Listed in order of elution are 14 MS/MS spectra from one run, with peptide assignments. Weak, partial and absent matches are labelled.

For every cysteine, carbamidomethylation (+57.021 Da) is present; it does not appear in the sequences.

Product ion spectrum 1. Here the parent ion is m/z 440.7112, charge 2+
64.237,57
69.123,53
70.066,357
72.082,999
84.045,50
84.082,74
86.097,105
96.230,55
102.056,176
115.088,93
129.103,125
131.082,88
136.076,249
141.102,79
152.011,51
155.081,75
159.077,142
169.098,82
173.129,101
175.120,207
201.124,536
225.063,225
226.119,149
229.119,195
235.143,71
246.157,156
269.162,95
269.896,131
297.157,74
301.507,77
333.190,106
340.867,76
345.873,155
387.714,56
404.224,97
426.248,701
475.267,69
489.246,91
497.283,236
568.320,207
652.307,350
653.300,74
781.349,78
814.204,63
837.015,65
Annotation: y1 (175.120), y2 (246.157), y4 (489.246), y5 (652.307), y6 (781.349), b2 (229.119), a2 (201.124), imm V (72.082), imm E-H2O (84.045), imm E (102.056), imm Y (136.076)
Possible sequences:
1. VEYNEAR - 0.85
Modifications: none
Mass error: -0.9 ppm
Cleavages seen: 5 of 6
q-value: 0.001
Precursor neutral mass: 879.408 Da
Stretches of unproven order: N4-E5

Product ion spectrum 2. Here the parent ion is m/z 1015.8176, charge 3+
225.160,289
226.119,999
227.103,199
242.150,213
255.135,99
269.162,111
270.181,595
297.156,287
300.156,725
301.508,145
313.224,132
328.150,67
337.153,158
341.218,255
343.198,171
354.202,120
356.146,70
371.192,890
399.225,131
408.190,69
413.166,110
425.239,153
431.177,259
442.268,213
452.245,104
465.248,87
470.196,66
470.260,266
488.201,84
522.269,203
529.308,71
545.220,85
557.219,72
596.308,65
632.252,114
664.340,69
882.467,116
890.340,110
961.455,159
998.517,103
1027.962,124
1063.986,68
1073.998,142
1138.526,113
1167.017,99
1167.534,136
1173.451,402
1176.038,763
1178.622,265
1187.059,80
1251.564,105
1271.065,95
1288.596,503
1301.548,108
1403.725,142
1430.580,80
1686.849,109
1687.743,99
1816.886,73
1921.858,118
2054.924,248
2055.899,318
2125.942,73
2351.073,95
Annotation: -
Possible sequences: unassigned
Precursor neutral mass: 3044.431 Da

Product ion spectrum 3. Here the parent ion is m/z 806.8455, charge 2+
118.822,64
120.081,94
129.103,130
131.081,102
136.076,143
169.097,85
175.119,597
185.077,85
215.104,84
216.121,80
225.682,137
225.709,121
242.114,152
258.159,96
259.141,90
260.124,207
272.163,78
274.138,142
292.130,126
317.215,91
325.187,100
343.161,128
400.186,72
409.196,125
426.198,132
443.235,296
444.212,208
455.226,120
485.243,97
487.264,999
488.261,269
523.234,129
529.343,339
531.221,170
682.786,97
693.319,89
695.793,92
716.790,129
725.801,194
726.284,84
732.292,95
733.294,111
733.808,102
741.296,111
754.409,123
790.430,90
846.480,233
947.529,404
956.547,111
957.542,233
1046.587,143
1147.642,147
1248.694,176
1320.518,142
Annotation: -
Possible sequences: none found
Precursor neutral mass: 1611.676 Da

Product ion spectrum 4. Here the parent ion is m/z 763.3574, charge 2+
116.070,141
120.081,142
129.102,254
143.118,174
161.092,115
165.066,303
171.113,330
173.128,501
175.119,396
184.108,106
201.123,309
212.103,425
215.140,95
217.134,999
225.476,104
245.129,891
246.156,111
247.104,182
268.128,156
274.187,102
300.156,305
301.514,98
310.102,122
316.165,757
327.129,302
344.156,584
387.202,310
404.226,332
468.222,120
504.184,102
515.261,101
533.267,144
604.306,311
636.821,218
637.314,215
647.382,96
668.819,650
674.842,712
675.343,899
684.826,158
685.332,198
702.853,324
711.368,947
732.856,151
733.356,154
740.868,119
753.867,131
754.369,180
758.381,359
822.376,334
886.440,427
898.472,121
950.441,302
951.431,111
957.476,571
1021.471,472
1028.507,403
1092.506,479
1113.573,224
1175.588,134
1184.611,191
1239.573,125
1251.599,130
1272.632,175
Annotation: -
Possible sequences: unidentified
Precursor neutral mass: 1524.700 Da

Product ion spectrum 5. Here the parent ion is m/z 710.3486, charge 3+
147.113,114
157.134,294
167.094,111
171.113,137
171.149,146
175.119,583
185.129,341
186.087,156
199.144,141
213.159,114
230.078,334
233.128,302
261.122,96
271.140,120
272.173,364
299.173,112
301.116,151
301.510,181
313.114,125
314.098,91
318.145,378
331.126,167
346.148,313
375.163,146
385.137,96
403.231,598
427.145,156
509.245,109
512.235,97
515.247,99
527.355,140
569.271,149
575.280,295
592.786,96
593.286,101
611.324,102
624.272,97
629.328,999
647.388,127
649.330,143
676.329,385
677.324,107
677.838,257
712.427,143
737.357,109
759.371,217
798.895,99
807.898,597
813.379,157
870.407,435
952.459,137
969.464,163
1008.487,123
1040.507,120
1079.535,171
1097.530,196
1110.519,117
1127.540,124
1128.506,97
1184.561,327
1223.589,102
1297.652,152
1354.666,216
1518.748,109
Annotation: -
Possible sequences: unidentified
Precursor neutral mass: 2128.024 Da

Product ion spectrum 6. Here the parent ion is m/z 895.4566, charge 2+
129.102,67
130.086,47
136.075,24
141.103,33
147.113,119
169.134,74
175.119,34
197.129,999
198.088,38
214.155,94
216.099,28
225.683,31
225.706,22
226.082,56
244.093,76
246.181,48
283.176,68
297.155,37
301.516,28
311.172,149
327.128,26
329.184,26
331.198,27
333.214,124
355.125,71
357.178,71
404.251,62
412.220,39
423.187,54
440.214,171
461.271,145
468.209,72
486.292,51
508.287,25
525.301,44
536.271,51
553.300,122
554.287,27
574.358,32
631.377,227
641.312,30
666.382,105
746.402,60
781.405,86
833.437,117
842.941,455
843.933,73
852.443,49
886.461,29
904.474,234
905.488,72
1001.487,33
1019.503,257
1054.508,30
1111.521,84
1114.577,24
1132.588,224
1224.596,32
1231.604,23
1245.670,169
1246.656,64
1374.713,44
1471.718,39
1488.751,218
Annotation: -
Possible sequences: no confident match
Precursor neutral mass: 1788.899 Da

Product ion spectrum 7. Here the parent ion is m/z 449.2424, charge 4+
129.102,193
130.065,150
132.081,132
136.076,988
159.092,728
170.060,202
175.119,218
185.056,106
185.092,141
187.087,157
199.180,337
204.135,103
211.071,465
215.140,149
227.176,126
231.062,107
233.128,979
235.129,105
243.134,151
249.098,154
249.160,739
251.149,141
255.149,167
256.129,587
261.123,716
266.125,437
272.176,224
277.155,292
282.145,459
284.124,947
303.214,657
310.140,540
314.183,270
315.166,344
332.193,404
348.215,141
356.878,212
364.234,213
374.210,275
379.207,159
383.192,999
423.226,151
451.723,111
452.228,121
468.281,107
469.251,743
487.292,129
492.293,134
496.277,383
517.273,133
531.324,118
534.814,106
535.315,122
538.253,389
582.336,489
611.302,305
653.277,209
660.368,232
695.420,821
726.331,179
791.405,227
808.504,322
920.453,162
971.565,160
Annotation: -
Possible sequences: no peptide assigned
Precursor neutral mass: 1792.940 Da

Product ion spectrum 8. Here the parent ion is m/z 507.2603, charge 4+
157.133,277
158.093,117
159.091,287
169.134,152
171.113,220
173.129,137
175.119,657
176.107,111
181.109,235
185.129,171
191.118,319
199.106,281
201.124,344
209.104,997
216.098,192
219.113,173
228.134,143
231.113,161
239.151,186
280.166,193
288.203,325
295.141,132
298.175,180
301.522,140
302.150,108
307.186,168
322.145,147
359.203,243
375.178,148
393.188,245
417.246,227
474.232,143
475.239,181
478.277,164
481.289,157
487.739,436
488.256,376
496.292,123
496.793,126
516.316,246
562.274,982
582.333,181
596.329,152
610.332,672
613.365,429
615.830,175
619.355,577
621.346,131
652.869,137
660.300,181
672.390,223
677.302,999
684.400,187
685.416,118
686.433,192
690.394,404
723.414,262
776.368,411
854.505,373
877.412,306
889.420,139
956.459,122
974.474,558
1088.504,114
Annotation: -
Possible sequences: no confident match
Precursor neutral mass: 2025.012 Da

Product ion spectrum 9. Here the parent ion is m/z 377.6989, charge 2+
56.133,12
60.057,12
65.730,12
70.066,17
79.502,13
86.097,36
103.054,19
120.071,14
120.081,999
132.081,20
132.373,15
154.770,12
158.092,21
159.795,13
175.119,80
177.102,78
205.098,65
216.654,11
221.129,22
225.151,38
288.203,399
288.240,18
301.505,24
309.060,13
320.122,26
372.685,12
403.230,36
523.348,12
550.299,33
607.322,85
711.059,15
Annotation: -
Possible sequences: not identified
Precursor neutral mass: 753.383 Da

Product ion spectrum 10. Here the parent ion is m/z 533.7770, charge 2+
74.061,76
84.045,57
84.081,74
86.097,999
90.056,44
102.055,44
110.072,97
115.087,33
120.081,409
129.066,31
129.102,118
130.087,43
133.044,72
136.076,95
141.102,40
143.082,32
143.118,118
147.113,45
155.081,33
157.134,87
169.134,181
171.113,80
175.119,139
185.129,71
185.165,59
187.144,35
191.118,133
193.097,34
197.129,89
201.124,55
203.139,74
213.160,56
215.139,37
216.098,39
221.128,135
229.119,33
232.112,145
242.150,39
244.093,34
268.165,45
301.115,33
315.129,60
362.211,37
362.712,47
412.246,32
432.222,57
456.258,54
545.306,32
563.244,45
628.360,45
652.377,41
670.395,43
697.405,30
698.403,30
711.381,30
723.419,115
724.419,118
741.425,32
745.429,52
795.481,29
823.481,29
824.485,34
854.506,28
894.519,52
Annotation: -
Possible sequences: unidentified
Precursor neutral mass: 1065.539 Da

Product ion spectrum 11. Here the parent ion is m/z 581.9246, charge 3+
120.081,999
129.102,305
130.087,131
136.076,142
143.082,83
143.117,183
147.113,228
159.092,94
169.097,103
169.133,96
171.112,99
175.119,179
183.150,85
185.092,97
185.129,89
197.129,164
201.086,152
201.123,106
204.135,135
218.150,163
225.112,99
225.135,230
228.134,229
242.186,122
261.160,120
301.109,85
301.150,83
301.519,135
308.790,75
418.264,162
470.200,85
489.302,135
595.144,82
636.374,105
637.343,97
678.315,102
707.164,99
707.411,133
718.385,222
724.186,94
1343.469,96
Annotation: -
Possible sequences: unidentified
Precursor neutral mass: 1742.752 Da

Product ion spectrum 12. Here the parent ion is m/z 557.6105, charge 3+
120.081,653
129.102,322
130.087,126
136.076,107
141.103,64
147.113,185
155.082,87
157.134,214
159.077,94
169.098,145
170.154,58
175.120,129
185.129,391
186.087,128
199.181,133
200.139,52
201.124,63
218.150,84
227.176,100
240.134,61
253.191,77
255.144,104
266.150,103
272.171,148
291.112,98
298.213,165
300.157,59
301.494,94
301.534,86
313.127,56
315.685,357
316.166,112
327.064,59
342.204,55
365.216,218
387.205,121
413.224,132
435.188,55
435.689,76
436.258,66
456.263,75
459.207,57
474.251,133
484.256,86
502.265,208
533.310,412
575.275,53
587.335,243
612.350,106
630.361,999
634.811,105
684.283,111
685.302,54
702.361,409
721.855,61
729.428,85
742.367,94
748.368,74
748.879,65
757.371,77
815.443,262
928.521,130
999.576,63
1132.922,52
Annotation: -
Possible sequences: no reliable match
Precursor neutral mass: 1669.810 Da

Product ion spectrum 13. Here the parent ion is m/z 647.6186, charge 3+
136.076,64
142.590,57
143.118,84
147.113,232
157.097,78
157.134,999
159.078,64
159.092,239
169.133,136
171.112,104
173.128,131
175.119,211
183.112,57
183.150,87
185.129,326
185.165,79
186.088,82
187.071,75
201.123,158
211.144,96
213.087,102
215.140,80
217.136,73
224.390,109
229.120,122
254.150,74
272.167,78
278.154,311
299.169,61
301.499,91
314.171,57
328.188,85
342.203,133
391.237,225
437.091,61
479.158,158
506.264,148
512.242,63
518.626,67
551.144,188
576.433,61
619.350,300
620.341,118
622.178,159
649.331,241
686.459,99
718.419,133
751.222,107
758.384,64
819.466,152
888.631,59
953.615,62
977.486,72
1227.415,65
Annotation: -
Possible sequences: no peptide assigned
Precursor neutral mass: 1939.834 Da

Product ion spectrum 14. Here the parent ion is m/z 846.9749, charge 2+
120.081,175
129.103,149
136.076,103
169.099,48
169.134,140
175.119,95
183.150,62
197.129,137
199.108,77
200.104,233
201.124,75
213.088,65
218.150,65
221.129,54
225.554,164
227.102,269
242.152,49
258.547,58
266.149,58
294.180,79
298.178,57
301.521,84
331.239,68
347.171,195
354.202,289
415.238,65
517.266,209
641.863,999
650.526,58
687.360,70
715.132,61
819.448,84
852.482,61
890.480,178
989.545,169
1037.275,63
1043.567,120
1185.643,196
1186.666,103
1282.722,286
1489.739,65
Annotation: y1 (175.119), y7 (819.448), y8 (890.480), y9 (989.545), y12 (1282.722), y12++ (641.863), internal PPV (294.180), internal VAML (415.238)
Possible sequences:
1. ALPEPPVVAMLTALDR - 0.90
Modifications: none
Mass error: +4.3 ppm
Cleavages seen: 5 of 15
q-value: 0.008
Precursor neutral mass: 1691.935 Da
Stretches of unproven order: A1-E4, P5-V7, M10-D15

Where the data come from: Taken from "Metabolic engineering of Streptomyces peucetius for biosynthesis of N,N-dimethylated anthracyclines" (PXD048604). Organism: Streptomyces peucetius subsp. caesius. Proteins were proteolysed with trypsin. Fragmentation by HCD; spectra measured on Q Exactive HF.